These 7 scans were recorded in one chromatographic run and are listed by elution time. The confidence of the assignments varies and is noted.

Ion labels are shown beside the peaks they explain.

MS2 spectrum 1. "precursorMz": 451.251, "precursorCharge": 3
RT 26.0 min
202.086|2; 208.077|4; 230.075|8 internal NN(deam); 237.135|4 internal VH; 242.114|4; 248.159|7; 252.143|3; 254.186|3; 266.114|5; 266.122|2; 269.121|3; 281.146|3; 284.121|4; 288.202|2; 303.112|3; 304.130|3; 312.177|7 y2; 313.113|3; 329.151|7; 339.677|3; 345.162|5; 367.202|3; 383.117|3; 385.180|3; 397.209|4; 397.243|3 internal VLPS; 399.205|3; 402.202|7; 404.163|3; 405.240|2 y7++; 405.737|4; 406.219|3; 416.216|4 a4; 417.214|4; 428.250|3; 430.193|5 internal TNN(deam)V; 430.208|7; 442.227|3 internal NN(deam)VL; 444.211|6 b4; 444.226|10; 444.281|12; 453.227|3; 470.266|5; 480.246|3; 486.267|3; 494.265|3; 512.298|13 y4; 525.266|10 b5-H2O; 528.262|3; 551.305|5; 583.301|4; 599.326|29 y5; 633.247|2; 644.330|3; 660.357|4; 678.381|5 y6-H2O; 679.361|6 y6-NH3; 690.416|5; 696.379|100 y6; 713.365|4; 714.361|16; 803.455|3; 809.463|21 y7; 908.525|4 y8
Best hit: LTNN(deam)VLPSTVHR
Confidence: about even, 60%
Other contenders: LTN(deam)NVLPSTVHR - less likely, 35%
Precursor neutral mass: 1350.731 Da

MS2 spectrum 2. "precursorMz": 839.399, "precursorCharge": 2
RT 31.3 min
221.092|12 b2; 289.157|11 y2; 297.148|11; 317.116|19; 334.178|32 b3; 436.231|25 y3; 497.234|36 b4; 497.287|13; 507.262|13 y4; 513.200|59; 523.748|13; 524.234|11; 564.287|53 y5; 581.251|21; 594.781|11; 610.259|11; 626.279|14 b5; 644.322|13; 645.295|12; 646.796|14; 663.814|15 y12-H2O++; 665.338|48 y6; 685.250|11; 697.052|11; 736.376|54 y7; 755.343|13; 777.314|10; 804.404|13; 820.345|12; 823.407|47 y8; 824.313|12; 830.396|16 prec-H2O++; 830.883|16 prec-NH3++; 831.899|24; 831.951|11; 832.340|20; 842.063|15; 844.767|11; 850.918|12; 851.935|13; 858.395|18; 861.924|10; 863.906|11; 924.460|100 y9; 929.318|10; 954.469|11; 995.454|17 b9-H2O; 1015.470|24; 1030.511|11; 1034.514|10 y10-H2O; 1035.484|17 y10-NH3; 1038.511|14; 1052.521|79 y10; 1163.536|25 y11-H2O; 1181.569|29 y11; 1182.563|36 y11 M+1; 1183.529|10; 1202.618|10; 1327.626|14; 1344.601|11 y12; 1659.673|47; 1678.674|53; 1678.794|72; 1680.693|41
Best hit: GYIYQ(deam)QTSATGAFNR
Confidence: almost certain, 99%
Other contenders: -
Modified residues: deamidation on Q5
Explained intensity: 49%
Precursor neutral mass: 1676.783 Da

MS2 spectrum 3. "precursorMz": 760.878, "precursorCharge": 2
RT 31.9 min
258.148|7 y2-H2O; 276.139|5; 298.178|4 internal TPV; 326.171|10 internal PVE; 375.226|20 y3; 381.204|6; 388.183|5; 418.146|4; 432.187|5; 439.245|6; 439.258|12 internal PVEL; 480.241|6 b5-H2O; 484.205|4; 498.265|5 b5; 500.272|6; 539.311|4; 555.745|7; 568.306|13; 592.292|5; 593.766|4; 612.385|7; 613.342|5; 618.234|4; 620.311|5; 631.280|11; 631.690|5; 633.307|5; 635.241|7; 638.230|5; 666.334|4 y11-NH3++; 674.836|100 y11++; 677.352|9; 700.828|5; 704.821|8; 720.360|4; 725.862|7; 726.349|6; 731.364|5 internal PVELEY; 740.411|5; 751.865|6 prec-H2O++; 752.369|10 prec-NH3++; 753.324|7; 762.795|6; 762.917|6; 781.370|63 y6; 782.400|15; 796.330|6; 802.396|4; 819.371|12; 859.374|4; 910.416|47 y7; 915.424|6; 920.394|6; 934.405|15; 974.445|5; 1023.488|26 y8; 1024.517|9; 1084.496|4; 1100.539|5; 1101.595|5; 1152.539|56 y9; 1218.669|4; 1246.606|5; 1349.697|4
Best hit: ATPVELEYN(deam)QVEK
Confidence: about even, 50%
Other contenders: ATPVELEYNQ(deam)VEK - about even, 50%
Precursor neutral mass: 1519.741 Da

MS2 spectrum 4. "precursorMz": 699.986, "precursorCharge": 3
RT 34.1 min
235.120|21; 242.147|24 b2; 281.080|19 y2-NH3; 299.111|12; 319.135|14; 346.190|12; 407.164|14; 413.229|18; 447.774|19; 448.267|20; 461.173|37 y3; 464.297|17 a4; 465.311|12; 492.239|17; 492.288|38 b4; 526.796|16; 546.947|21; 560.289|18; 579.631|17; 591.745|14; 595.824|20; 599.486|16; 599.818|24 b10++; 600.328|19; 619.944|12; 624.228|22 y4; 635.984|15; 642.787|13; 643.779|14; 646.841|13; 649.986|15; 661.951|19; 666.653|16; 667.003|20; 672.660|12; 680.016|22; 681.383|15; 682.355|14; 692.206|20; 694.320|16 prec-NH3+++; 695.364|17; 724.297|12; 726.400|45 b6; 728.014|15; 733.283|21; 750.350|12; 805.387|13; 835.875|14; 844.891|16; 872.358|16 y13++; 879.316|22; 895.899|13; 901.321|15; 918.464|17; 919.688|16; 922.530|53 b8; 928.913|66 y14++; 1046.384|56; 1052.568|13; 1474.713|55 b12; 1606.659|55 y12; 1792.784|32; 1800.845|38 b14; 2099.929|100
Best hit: LQLHPHPVEFEM(ox)YYKC(triox)
Confidence: more likely than not, 80%
Other contenders: something unlisted - less likely, 20%
Precursor neutral mass: 2096.936 Da

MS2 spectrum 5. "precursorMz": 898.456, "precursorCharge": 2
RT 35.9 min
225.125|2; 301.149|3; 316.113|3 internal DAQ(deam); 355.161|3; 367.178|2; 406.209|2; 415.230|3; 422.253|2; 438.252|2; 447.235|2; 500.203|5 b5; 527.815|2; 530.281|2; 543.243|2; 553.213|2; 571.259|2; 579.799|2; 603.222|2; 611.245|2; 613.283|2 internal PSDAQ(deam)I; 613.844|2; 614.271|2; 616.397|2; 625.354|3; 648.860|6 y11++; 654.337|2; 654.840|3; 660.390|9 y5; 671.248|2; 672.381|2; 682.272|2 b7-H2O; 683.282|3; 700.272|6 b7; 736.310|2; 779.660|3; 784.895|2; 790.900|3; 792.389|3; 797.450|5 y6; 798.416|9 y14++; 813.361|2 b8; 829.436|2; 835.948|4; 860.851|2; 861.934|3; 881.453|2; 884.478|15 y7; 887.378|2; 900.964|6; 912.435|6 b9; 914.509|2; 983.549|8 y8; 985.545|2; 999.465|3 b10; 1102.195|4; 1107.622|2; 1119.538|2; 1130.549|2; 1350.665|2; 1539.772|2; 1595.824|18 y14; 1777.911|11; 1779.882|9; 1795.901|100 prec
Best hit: EAPSDAQ(deam)IVSHQLMLR
Confidence: highly likely, 90%
Other contenders: -
Modified residues: deamidation on Q7
Explained intensity: 61%
Precursor neutral mass: 1794.897 Da

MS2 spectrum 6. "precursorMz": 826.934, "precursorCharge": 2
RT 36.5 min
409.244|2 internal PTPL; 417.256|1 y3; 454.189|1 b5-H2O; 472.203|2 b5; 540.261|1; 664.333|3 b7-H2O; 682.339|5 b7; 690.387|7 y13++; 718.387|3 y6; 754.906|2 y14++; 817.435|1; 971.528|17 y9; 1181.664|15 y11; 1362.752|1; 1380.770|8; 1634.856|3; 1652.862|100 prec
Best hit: GSEPTPLPGVSVDNKR
Confidence: highly likely, 90%
Other contenders: -
Modified residues: none
Explained intensity: 91%
Precursor neutral mass: 1651.853 Da
Peptide ends: one end was not made by the enzyme

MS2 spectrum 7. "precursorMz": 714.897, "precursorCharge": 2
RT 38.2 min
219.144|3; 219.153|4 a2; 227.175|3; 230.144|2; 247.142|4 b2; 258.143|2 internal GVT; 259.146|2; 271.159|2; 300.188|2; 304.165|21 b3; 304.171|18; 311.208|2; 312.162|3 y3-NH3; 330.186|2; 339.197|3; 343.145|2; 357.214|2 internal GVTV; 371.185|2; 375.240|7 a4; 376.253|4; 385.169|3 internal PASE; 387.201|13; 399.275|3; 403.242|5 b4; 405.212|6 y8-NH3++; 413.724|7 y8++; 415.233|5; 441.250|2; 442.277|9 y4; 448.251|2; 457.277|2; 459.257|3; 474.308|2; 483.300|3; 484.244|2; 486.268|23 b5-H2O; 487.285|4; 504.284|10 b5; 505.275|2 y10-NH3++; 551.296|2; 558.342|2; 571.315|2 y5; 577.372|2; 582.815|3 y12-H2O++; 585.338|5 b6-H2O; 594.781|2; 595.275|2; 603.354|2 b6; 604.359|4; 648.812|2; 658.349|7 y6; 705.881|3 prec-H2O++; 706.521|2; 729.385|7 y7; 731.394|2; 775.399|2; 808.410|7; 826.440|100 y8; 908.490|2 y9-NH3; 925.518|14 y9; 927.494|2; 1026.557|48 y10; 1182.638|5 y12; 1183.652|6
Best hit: VFGVTVPASELAT(-h2o)R
Confidence: highly likely, 85%
Other contenders: something unlisted - less likely, 15%
Modified residues: dehydration on T13
Explained intensity: 71%
Precursor neutral mass: 1427.779 Da

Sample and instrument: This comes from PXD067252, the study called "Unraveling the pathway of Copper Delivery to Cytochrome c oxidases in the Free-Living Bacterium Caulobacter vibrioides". The analysed material came from Caulobacter vibrioides NA1000. Recorded for this sample: strain: NA1000; material: whole cells. Digestion of the proteins employed trypsin. These spectra were measured on timsTOF Pro.